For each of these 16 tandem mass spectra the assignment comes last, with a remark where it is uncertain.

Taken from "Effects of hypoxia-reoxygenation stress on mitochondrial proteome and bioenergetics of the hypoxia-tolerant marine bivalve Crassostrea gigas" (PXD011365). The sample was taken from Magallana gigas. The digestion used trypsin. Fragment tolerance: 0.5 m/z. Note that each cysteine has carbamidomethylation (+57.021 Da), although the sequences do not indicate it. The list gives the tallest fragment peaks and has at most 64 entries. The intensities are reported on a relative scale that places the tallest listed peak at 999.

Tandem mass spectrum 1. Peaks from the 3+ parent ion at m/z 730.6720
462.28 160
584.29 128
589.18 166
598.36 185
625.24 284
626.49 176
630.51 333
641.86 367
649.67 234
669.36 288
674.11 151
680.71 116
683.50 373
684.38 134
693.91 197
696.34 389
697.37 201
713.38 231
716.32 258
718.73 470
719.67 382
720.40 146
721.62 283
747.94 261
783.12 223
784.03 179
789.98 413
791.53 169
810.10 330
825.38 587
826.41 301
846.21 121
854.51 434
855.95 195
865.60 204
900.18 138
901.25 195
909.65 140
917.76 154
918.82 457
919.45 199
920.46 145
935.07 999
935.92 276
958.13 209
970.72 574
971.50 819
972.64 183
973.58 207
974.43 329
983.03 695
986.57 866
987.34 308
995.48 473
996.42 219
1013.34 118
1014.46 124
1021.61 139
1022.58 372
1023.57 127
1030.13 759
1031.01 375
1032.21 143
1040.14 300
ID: MSGN[Deamidated]GRELGEYGLEAYSEVK
Chance of being right: 90%
Modified residues: deamidation on N4
Ion assignments: {"y(4)+": 462.28, "b(11)++": 598.36, "y(5)+": 625.24, "b(13)++": 683.50, "y(6)+": 696.34, "y(6)+ isotope": 697.37, "b(14)++": 747.94, "y(7)+": 825.38, "y(7)+ isotope": 826.41, "y(17)++": 958.13, "y(18)++": 986.57, "y(9)+": 995.48, "y(9)+ isotope": 996.42, "b(19)++": 1022.58, "y(19)++": 1030.13}

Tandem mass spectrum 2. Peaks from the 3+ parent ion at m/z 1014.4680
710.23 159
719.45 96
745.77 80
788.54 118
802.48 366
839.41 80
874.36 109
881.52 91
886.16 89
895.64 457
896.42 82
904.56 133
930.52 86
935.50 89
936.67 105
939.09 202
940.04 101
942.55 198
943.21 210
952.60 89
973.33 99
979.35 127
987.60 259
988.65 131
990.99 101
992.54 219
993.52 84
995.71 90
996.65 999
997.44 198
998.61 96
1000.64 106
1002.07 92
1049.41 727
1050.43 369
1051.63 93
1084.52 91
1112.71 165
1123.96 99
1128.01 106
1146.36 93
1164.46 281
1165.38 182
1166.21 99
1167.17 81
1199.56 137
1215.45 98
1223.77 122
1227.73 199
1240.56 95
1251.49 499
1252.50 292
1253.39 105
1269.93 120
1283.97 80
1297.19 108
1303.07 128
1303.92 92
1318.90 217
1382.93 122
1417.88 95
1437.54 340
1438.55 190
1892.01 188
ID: FKEPPAFGPMCDILWSDPLEDFGSER isolated at M+1
Chance of being right: 99%
Modified residues: only the fixed ones
Ion assignments: {"y(6)+": 710.23, "y(12)++": 719.45, "b(13)++": 745.77, "b(14)++": 802.48, "y(7)+": 839.41, "b(8)+": 874.36, "b(15)++": 895.64, "b(16)++": 939.09, "b(17)-H2O++": 987.60, "b(17)++": 996.65, "y(9)+": 1049.41, "y(9)+ isotope": 1050.43, "y(19)++": 1112.71, "y(10)+": 1164.46, "y(10)+ isotope": 1165.38, "b(21)++": 1223.77, "y(11)+": 1251.49, "y(11)+ isotope": 1252.50, "y(22)++": 1269.93, "b(22)++": 1297.19, "y(24)++": 1382.93, "y(12)+": 1437.54, "y(12)+ isotope": 1438.55}

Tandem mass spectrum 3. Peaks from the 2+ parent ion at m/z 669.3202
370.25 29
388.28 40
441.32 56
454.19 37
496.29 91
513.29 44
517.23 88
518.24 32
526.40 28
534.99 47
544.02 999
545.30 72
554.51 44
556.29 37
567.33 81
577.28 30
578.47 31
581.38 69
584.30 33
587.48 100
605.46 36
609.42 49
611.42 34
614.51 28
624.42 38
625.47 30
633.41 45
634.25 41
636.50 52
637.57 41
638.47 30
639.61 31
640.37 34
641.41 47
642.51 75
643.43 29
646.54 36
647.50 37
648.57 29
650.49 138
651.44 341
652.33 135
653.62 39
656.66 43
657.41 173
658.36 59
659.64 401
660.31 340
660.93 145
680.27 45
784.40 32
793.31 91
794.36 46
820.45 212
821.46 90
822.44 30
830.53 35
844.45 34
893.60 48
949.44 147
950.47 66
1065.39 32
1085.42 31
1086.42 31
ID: YSHEYLGNTPR isolated at M+1
Chance of being right: 99%
Modified residues: none
Ion assignments: {"b(4)+": 517.23, "b(4)+ isotope": 518.24, "y(9)++": 544.02, "y(10)++": 587.48, "y(6)-NH3+": 640.37, "y(6)+": 657.41, "y(6)+ isotope": 658.36, "precursor-H2O++": 659.64, "b(5)+": 680.27, "b(6)+": 793.31, "b(6)+ isotope": 794.36, "y(7)+": 820.45, "y(7)+ isotope": 821.46, "y(8)+": 949.44, "y(8)+ isotope": 950.47, "b(9)+": 1065.39}

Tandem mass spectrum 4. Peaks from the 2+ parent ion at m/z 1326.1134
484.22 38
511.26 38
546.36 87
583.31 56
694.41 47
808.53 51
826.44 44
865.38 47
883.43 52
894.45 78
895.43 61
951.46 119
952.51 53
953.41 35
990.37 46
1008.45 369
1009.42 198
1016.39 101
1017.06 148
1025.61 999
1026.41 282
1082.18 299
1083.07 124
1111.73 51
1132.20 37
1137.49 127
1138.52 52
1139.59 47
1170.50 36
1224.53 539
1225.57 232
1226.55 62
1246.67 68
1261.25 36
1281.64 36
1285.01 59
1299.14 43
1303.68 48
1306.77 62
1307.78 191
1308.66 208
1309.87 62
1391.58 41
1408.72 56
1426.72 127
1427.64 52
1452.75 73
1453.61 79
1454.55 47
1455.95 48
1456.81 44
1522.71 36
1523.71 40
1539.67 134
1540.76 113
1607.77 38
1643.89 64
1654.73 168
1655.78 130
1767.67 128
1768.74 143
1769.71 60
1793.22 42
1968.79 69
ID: SAVDDLPGQLDSEVSEGGSNFSVGQR isolated at M+1
Chance of being right: 90%
Modified residues: none
Ion assignments: {"y(5)+": 546.36, "b(6)-H2O+": 583.31, "b(9)-H2O+": 865.38, "b(9)+": 883.43, "y(8)+": 894.45, "y(9)+": 951.46, "y(9)+ isotope": 952.51, "y(10)-H2O+": 990.37, "y(10)+": 1008.45, "y(10)+ isotope": 1009.42, "y(20)-H2O++": 1016.39, "y(20)++": 1025.61, "y(21)++": 1082.18, "y(11)+": 1137.49, "y(11)+ isotope": 1138.52, "a(12)+": 1170.50, "y(12)+": 1224.53, "y(12)+ isotope": 1225.57, "y(24)++": 1246.67, "b(14)-H2O+": 1408.72, "b(14)+": 1426.72, "b(14)+ isotope": 1427.64, "y(14)+": 1452.75, "y(14)+ isotope": 1453.61, "y(15)-NH3+": 1522.71, "y(15)-NH3+ isotope": 1523.71, "y(15)+": 1539.67, "y(15)+ isotope": 1540.76, "y(16)+": 1654.73, "y(16)+ isotope": 1655.78, "y(17)+": 1767.67, "y(17)+ isotope": 1768.74}

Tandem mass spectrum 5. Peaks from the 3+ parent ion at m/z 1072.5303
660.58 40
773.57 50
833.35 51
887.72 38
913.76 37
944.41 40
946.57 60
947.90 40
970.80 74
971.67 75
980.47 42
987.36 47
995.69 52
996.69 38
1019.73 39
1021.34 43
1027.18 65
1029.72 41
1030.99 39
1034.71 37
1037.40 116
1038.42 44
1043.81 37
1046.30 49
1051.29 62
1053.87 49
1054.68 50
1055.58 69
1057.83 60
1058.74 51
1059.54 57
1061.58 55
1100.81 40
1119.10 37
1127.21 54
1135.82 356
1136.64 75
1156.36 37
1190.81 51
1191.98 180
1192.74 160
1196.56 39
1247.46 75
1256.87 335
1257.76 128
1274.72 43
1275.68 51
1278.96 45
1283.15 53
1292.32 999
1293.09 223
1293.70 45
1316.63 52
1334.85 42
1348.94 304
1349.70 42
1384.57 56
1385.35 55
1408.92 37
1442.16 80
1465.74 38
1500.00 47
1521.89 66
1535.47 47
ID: AFDDAIAELDTLN[Deamidated]EESYKDSTLIMQLLR
Chance of being right: 60%
Other possibilities: none of these [40%]
Ion assignments: {"y(6)+": 773.57, "b(8)+": 833.35, "b(9)+": 946.57, "b(10)+": 1061.58, "y(19)++": 1135.82, "y(20)++": 1191.98, "y(21)++": 1256.87, "b(12)+": 1275.68, "y(22)++": 1292.32, "y(23)++": 1348.94}

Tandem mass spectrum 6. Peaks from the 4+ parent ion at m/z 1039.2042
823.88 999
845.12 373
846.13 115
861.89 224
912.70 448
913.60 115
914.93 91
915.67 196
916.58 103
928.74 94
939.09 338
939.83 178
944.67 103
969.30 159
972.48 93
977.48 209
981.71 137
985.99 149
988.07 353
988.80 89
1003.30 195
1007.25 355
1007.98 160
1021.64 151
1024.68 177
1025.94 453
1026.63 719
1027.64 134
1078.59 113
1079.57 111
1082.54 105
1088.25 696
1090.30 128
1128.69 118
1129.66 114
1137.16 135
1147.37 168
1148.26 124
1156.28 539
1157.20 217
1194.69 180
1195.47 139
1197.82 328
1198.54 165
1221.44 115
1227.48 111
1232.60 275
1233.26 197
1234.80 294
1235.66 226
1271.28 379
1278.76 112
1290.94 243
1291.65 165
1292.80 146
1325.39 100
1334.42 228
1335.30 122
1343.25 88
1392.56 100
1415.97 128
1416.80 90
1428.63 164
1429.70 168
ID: GASQDNDGFSVNFACDPDNENCAFHFNPRPNEGVVVR isolated at M+1
Chance of being right: 35%
Other possibilities: none of these [65%]
Ion assignments: {"y(24)+++": 939.09, "y(25)+++": 988.07, "y(17)++": 1007.25, "y(26)+++": 1025.94, "b(11)+": 1078.59, "y(28)+++": 1088.25, "y(19)++": 1128.69, "y(30)+++": 1156.28, "b(14)-H2O+": 1392.56}

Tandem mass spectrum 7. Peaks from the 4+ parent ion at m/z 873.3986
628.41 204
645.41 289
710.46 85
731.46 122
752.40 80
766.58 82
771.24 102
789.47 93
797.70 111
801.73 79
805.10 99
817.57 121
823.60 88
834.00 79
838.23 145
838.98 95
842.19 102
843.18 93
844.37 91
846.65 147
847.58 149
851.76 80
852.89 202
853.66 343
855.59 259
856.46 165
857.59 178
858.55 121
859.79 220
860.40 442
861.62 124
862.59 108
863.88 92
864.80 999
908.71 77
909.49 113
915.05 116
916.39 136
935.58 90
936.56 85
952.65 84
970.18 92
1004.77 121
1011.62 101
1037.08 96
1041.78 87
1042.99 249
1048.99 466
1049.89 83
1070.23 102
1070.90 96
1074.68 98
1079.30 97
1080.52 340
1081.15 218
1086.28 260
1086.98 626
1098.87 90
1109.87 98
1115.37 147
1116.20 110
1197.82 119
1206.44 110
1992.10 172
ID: KESESCDCLQGFQMTHSLGGGTGSGM[Oxidation]GTLLISK isolated at M+1
Chance of being right: 35%
Other possibilities: KESESCDCLQGFQ[Deamidated]MTHSLGGGTGSGM[Oxidation]GTLLISK [10%]; KESESCDCLQ[Deamidated]GFQMTHSLGGGTGSGM[Oxidation]GTLLISK [5%]; none of these [50%]
Ion assignments for the leading candidate: {"y(7)+": 731.46, "b(23)+++": 823.60, "y(8)-H2O+": 860.40, "y(9)+": 935.58, "b(16)++": 970.18, "b(18)++": 1070.23, "b(31)+++": 1086.28, "y(22)++ or b(19)++": 1098.87, "b(32)+++ or y(32)-H2O+++": 1115.37, "b(22)++": 1206.44}

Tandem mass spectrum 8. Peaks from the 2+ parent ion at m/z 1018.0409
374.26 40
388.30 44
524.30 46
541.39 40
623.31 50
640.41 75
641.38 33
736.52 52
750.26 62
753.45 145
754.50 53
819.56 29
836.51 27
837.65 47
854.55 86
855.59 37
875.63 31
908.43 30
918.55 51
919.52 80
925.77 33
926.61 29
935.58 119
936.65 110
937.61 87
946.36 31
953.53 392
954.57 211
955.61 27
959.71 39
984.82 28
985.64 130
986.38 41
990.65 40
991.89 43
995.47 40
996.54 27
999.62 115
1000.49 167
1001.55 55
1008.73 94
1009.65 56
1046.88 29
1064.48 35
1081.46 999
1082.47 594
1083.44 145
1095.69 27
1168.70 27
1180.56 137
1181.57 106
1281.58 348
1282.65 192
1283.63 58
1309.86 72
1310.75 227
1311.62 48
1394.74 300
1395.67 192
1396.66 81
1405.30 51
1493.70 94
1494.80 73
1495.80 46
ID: KINNAVITVPAYFNDAQR isolated at M+1
Chance of being right: 90%
Modified residues: none
Ion assignments: {"y(3)+": 374.26, "b(5)-NH3+": 524.30, "b(6)-NH3+": 623.31, "b(6)+": 640.41, "b(7)-NH3+": 736.52, "y(6)+": 750.26, "b(7)+": 753.45, "b(7)+ isotope": 754.50, "b(8)-H2O+": 836.51, "b(8)+": 854.55, "b(8)+ isotope": 855.59, "b(9)-H2O+": 935.58, "b(9)+": 953.53, "b(9)+ isotope": 954.57, "precursor-H2O++": 1008.73, "y(9)-NH3+": 1064.48, "y(9)+": 1081.46, "y(9)+ isotope": 1082.47, "y(10)+": 1180.56, "y(10)+ isotope": 1181.57, "y(11)+": 1281.58, "y(11)+ isotope": 1282.65, "y(12)+": 1394.74, "y(12)+ isotope": 1395.67, "y(13)+": 1493.70, "y(13)+ isotope": 1494.80}

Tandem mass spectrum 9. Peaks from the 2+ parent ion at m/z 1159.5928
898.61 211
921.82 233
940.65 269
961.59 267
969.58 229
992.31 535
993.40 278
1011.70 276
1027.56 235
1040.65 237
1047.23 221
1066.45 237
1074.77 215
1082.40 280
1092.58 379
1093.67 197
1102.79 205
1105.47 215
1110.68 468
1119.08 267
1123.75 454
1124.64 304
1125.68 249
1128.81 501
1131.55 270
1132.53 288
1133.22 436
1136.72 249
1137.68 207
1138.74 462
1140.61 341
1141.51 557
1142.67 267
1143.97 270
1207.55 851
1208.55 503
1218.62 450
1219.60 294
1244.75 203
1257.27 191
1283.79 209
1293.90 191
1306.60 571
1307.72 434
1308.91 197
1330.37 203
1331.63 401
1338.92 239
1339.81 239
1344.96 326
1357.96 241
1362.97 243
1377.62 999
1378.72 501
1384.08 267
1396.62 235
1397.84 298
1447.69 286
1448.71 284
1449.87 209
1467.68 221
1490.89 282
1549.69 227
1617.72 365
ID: ILILDEATAAVDMETDDLIQK isolated at M+1
Chance of being right: 90%
Modified residues: none
Ion assignments: {"b(9)+": 940.65, "y(8)+": 961.59, "b(10)+": 1011.70, "y(9)+": 1092.58, "y(9)+ isotope": 1093.67, "y(20)++": 1102.79, "b(11)+": 1110.68, "y(10)+": 1207.55, "y(10)+ isotope": 1208.55, "y(11)+": 1306.60, "y(11)+ isotope": 1307.72, "y(12)+": 1377.62, "y(12)+ isotope": 1378.72, "y(13)+": 1448.71, "y(13)+ isotope": 1449.87, "b(14)-H2O+": 1467.68, "y(14)+": 1549.69}

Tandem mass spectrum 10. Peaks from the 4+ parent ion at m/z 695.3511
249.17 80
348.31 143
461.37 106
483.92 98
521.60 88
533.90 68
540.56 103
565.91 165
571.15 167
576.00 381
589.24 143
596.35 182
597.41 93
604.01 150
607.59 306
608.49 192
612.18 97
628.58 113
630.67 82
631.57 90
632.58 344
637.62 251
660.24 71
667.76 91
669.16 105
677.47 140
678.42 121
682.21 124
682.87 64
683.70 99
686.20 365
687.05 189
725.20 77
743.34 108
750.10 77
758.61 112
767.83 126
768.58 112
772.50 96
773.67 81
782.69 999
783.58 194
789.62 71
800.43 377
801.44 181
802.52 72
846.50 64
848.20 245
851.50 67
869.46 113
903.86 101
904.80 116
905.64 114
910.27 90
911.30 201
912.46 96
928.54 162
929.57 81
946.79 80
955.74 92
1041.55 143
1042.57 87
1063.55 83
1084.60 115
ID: ELGLNNDITNMN[Deamidated]GGAIALGHPLAASGTR
Chance of being right: 40%
Other possibilities: none of these [60%]
Ion assignments: {"y(10)++ or y(16)+++": 483.92, "y(18)+++": 565.91, "y(12)++": 576.00, "y(13)++": 632.58, "y(20)+++": 637.62, "y(14)++": 667.76, "y(16)++": 725.20, "b(15)++": 758.61, "y(8)+": 772.50, "y(17)++": 782.69, "y(24)+++": 789.62, "y(18)++": 848.20, "b(8)-H2O+": 851.50, "b(8)+": 869.46, "y(20)++": 955.74, "b(10)+": 1084.60}

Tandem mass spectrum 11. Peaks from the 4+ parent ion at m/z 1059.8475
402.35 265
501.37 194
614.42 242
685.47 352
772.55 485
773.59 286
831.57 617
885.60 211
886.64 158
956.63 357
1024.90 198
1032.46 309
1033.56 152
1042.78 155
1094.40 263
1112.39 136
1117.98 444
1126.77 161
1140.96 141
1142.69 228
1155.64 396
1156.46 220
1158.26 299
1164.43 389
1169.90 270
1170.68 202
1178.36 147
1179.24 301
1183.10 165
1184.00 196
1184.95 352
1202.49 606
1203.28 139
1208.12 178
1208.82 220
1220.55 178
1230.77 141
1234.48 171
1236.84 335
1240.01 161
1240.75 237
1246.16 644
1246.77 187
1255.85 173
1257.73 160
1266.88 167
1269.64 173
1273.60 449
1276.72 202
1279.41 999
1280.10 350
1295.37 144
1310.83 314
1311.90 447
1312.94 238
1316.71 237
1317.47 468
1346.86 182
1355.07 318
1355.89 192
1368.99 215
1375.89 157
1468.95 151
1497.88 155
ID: ISSIQSIIPALEIANQAHKPLLIIAEDVDGEALSALVLNR isolated at M+1
Chance of being right: 80%
Other possibilities: none of these [20%]
Ion assignments: {"y(3)+": 402.35, "y(4)+": 501.37, "y(5)+": 614.42, "y(6)+": 685.47, "y(7)+": 772.55, "y(7)+ isotope": 773.59, "y(8)+": 885.60, "y(9)+": 956.63, "b(32)+++": 1117.98, "y(11)+": 1142.69, "b(33)+++": 1155.64, "b(22)++ or y(33)+++": 1169.90, "y(35)+++": 1236.84, "y(12)-NH3+": 1240.75, "b(36)+++": 1246.16, "y(12)+": 1257.73, "y(24)++ or y(36)+++": 1279.41}

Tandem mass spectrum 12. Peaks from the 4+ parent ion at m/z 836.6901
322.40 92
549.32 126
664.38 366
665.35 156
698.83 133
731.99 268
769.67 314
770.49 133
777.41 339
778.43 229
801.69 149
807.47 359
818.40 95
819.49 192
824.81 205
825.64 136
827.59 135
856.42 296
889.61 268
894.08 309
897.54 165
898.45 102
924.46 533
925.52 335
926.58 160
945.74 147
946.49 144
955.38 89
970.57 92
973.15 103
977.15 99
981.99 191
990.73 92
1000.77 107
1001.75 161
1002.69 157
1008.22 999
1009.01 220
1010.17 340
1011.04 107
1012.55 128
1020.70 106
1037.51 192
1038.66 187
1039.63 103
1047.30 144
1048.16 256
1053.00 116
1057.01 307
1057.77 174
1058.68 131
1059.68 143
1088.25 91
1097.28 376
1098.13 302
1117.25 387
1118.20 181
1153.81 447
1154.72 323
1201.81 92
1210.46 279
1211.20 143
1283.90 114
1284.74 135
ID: VALTGLTVAEYFRDQEGQDVLLFIDNIFR isolated at M+1
Chance of being right: 80%
Other possibilities: none of these [20%]
Ion assignments: {"y(4)+": 549.32, "y(5)+": 664.38, "y(5)+ isotope": 665.35, "y(6)+": 777.41, "b(16)++": 897.54, "y(7)+": 924.46, "y(7)+ isotope": 925.52, "b(10)+": 955.38, "y(26)+++ or y(8)-NH3+": 1020.70, "y(8)+": 1037.51, "b(20)-H2O++": 1088.25, "b(20)++": 1097.28, "b(21)++": 1153.81, "b(22)++": 1210.46, "b(23)++": 1283.90}

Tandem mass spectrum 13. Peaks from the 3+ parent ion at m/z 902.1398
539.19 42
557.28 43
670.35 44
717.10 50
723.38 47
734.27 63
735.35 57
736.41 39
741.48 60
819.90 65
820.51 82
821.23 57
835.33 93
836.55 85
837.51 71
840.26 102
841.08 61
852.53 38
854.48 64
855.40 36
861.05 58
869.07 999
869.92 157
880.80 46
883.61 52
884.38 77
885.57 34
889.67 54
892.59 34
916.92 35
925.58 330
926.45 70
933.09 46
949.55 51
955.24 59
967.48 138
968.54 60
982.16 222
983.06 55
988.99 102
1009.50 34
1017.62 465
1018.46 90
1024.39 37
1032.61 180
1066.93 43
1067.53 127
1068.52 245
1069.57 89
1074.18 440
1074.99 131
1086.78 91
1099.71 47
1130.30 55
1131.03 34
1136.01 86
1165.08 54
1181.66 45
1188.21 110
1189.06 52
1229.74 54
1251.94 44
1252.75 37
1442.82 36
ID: SLQDIIAILGM[Oxidation]DELSEEDKLTVVR isolated at M+1
Chance of being right: 40%
Other possibilities: none of these [60%]
Ion assignments: {"b(5)+": 557.28, "b(6)+": 670.35, "b(7)-H2O+": 723.38, "b(7)+": 741.48, "y(22)+++": 835.33, "y(14)++": 840.26, "b(8)+": 854.48, "b(8)+ isotope": 855.40, "y(15)++": 869.07, "y(16)++": 925.58, "b(9)-H2O+": 949.55, "b(9)+": 967.48, "b(9)+ isotope": 968.54, "y(17)++": 982.16, "y(18)++": 1017.62, "y(19)++": 1074.18, "y(21)++": 1188.21}

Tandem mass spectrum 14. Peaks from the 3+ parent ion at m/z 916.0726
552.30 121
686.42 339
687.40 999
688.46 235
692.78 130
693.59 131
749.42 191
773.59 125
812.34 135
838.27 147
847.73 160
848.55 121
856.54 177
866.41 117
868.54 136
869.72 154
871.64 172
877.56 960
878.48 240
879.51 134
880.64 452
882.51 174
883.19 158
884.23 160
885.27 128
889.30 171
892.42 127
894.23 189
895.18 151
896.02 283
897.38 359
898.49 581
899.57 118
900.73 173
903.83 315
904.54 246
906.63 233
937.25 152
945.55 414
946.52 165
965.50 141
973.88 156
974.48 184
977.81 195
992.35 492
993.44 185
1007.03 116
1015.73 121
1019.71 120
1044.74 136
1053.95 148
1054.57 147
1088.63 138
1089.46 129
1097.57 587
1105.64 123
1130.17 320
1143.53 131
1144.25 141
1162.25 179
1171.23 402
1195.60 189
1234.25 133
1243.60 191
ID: TFGVFSCGPPNM[Oxidation]TNNLDGACTNLNK isolated at M+1
Chance of being right: 70%
Other possibilities: TFGVFSCGPPNM[Oxidation]TNN[Deamidated]LDGACTNLNK [5%]; TFGVFSCGPPNM[Oxidation]TN[Deamidated]NLDGACTNLNK [5%]; TFGVFSCGPPN[Deamidated]M[Oxidation]TNNLDGACTNLNK [5%]
Ion assignments for the leading candidate: {"b(5)+": 552.30, "y(6)+": 749.42, "b(8)+": 856.54, "y(8)+ or b(16)++": 877.56, "y(16)++": 897.38, "y(17)++": 945.55, "y(9)+": 992.35, "y(9)+ isotope": 993.44, "y(19)++": 1053.95, "y(20)++": 1097.57, "y(10)+": 1105.64, "y(21)++": 1171.23}

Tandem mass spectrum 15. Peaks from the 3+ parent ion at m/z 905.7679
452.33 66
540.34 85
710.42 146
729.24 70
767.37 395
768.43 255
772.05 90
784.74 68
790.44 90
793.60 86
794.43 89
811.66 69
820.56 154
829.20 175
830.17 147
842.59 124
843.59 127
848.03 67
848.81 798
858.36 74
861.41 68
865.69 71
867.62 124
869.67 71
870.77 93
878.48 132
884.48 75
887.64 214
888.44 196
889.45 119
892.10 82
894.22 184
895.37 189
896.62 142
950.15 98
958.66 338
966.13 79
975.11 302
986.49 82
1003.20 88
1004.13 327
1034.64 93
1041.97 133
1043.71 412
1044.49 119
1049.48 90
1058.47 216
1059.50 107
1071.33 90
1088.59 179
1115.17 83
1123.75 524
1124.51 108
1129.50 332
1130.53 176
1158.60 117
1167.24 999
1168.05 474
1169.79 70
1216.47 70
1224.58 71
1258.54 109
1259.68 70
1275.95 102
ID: N[Deamidated]GPISCGIDATEKLEAYQGGIYTEK
Chance of being right: 90%
Modified residues: deamidation on N1
Ion assignments: {"y(4)+": 540.34, "y(6)+": 710.42, "b(14)++": 729.24, "y(7)+": 767.37, "y(7)+ isotope": 768.43, "b(15)-H2O++": 784.74, "b(16)-H2O++": 820.56, "b(16)++": 829.20, "y(23)+++": 848.81, "y(15)++": 865.69, "y(24)+++": 867.62, "y(16)-H2O++": 892.10, "y(8)+": 895.37, "y(17)++": 958.66, "b(18)-H2O++": 966.13, "b(18)++": 975.11, "b(10)+": 986.49, "y(19)-H2O++": 1034.64, "y(19)++": 1043.71, "y(9)+": 1058.47, "y(9)+ isotope": 1059.50, "b(21)++": 1088.59, "y(20)++": 1123.75, "y(10)+": 1129.50, "y(10)+ isotope": 1130.53, "y(21)++": 1167.24, "b(12)+": 1216.47, "y(11)+": 1258.54, "y(11)+ isotope": 1259.68}

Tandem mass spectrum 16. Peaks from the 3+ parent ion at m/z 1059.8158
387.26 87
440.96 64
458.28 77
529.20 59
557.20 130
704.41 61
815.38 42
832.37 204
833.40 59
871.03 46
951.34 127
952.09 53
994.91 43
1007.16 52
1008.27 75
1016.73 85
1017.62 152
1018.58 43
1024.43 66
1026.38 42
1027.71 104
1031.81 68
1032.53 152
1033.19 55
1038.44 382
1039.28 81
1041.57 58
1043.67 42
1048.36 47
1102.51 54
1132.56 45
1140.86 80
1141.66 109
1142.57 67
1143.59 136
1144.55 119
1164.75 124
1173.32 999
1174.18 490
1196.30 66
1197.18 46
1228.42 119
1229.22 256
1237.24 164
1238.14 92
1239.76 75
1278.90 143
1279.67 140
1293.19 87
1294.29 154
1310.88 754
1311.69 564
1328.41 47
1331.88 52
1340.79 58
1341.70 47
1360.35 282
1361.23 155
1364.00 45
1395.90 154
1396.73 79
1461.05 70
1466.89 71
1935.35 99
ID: CPEAVFQPSFLGMESSGIHETTYNSIM[Oxidation]K isolated at M+1
Chance of being right: 65%
Other possibilities: CPEAVFQ[Deamidated]PSFLGMESSGIHETTYNSIM[Oxidation]K [10%]; none of these [25%]
Ion assignments for the leading candidate: {"b(3)+": 387.26, "b(4)+": 458.28, "a(5)+": 529.20, "b(5)+": 557.20, "b(6)+": 704.41, "b(7)-NH3+": 815.38, "b(7)+": 832.37, "b(7)+ isotope": 833.40, "y(17)++": 951.34, "b(19)++": 1038.44, "y(21)++": 1173.32, "y(22)-H2O++ or y(22)-NH3++": 1228.42, "y(22)++": 1237.24, "y(10)+": 1239.76, "y(23)++": 1310.88, "y(24)++": 1360.35, "y(25)++": 1395.90}